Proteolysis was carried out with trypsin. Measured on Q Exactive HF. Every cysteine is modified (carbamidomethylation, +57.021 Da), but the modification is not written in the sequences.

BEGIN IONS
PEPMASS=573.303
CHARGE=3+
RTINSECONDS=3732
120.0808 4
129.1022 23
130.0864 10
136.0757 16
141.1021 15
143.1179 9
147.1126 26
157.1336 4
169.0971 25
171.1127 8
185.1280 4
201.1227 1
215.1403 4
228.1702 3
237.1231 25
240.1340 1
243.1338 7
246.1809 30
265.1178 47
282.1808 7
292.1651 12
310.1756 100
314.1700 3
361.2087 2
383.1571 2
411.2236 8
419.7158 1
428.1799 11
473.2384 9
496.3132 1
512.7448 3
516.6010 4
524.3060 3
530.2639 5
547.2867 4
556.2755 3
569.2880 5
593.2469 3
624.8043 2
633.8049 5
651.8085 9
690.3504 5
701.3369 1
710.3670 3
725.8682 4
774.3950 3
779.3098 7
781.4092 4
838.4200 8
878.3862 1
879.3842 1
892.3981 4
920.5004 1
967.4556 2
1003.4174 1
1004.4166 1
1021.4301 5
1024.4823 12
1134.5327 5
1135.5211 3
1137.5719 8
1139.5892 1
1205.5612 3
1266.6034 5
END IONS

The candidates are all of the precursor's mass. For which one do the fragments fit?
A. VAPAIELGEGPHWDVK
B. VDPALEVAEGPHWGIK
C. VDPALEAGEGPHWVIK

Select A (VAPAIELGEGPHWDVK).

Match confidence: very high, 99%
Explained peaks:
147.1126: y1
246.1809: y2
361.2087: y3
547.2867: y4
838.4200: y7
419.7158: y7++
967.4556: y8
1024.4823: y9
512.7448: y9++
1137.5719: y10
569.2880: y10++
1266.6034: y11
633.8049: y11++
690.3504: y12++
725.8682: y13++
774.3950: y14++
516.6010: y14+++
171.1127: b2
129.1022: y1-H2O
130.0864: y1-NH3
228.1702: y2-H2O
530.2639: y4-NH3
624.8043: y11-H2O++
143.1179: a2
240.1340: int. APA
282.1808: int. PAI
314.1700: int. AIE
411.2236: int. PAIE
524.3060: int. PAIEL